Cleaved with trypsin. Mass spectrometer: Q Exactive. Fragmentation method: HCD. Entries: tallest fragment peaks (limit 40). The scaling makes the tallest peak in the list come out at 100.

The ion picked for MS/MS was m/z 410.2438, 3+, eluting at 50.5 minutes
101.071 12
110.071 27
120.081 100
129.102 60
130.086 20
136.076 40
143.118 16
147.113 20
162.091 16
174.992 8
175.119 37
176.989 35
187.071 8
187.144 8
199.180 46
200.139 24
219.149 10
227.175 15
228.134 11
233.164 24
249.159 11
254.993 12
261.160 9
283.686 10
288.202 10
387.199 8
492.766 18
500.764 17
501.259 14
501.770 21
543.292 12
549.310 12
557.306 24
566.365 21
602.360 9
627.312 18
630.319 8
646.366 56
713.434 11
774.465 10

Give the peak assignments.
101.07 immonium Q, 120.08 immonium F, 175.12 y1, 200.14 a3, 228.13 b3, 549.31 y4, 646.37 y5, 774.47 y6

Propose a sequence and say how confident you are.
1. GGINIKPFQVR | almost certain, 99%

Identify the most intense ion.
m/z: 120.081 | Ion: immonium F | Description: the immonium ion of phenylalanine

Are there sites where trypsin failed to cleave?
Zero missed sites.

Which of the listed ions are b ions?
b3.

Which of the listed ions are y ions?
y1, y4, y5 and y6.